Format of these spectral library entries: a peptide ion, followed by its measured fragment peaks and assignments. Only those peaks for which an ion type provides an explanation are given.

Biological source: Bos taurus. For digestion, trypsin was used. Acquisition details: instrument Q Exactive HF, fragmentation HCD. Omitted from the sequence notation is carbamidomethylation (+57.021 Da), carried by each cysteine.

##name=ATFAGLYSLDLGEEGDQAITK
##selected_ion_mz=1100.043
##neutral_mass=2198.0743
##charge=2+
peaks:
1) 120.081 : 329 <immonium F>
2) 136.076 : 197 <immonium Y>
3) 147.113 : 173 <y_1>
4) 248.161 : 305 <y_2>
5) 276.135 : 203 <int. FAG>
6) 302.150 : 541 <b_3-H2O>
7) 320.161 : 205 <b_3>
8) 430.211 : 182 <b_5-H2O>
9) 432.281 : 224 <y_4>
10) 448.217 : 277 <b_5>
11) 543.296 : 530 <b_6-H2O>
12) 560.342 : 335 <y_5>
13) 561.300 : 254 <b_6>
14) 706.353 : 193 <b_7-H2O>
15) 732.385 : 374 <y_7>
16) 861.431 : 272 <y_8>
17) 990.474 : 208 <y_9>
18) 1047.492 : 1000 <y_10>
19) 1160.580 : 549 <y_11>
20) 1275.607 : 795 <y_12>
21) 1388.695 : 380 <y_13>
22) 1475.722 : 995 <y_14>
23) 1638.786 : 834 <y_15>
24) 1808.905 : 262 <y_17>
Posterior probability: 99%